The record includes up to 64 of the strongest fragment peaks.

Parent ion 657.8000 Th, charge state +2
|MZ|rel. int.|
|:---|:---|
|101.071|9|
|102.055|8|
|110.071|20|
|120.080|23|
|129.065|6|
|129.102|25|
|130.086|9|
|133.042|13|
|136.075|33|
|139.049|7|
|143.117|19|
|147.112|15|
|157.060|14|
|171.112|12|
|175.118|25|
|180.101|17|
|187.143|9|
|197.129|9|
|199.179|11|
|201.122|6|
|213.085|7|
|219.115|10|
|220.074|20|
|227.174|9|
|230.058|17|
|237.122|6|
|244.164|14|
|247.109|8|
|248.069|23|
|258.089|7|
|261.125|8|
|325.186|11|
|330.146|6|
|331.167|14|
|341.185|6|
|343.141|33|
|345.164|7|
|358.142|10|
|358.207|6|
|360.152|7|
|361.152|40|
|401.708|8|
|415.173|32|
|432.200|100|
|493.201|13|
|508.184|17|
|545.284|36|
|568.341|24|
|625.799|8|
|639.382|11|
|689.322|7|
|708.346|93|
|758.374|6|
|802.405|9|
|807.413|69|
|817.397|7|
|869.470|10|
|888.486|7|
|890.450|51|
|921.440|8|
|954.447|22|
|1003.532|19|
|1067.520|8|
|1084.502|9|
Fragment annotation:
432.20	y3
708.35	y5
807.41	y6
890.45	y7-CH4SO
361.15	b3
545.28	y4
136.08	immonium Y
343.14	b3-H2O
415.17	y3-NH3
175.12	y1
248.07	b2
954.45	y7
220.07	a2
1003.53	y8-CH4SO
508.18	b4
230.06	b2-H2O
133.04	a1
219.12	int(M(+15.99)V-CO)
625.80	parent-CH4SO(2+)
261.13	int(LM(+15.99))
247.11	int(M(+15.99)V)
258.09	int(PC(+57.02))
201.12	int(SL)
What it could be: {"C(+57.02)SLM(+15.99)VYIPC(+57.02)R": "90%"}
Mods: carbamidomethylation on C1, oxidation on M4 and carbamidomethylation on C9; Precursor error: -5.8 ppm; Matched intensity: 61%; Protein match: 1,4-alpha-glucan branching enzyme (MEDL_23370, A0A8S3RKR2); Position in protein: 670-679; Neutral mass: 1313.585 Da

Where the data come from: Organism of origin: Mytilus edulis. Conditions of this sample: material: digestive gland mitochondria; extract: phosphoprotein enrichment; treatment: normoxic control. Proteolysis: trypsin. What were the spectra measured on? Q Exactive.